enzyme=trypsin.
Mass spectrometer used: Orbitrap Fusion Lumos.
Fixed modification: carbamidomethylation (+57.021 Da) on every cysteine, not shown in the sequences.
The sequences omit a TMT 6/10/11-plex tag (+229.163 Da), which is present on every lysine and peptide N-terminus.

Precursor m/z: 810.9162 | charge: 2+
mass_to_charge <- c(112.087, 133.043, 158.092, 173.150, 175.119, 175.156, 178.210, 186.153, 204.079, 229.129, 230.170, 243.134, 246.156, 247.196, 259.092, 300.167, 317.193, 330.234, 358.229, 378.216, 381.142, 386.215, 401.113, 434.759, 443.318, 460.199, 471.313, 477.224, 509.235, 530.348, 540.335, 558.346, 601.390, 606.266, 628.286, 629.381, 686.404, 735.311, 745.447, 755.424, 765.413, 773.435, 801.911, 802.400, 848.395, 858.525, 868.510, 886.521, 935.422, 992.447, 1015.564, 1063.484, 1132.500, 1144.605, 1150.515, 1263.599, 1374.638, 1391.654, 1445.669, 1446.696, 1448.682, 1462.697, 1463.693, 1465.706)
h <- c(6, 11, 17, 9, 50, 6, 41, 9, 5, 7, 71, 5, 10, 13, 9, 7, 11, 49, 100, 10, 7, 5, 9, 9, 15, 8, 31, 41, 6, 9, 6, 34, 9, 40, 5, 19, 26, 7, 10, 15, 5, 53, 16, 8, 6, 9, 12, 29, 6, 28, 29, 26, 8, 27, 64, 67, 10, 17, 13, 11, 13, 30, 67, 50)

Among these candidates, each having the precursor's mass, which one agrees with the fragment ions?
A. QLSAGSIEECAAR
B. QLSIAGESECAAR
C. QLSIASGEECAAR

The answer is QLSAGSIEECAAR, option A. Tally of matched b and y ions: 21 for A, 14 for B and 16 for C.

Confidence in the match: 99%
Explained peaks: y1 at 175.119, y2 at 246.156, y3 at 317.193, y4 at 477.224, y5 at 606.266, y6 at 735.311, y7 at 848.395, y8 at 935.422, y9 at 992.447, y10 at 1063.484, y11 at 1150.515, y12 at 1263.599, b1 at 358.229, b2 at 471.313, b3 at 558.346, b4 at 629.381, b5 at 686.404, b6 at 773.435, b7 at 886.521, b8 at 1015.564, b9 at 1144.605, y1-NH3 at 158.092, y2-NH3 at 229.129, y3-NH3 at 300.167, y4-NH3 at 460.199, y11-H2O at 1132.500, b3-H2O at 540.335, b6-H2O at 755.424, b7-H2O at 868.510, a1 at 330.234, a2 at 443.318, a3 at 530.348, a4 at 601.390, a7 at 858.525, precursor-H2O++ at 801.911, precursor-NH3++ at 802.400, internal-IE at 243.134, internal-EE at 259.092, immonium R-NH3 at 112.087, immonium C(cam) at 133.043, intact tag at 230.170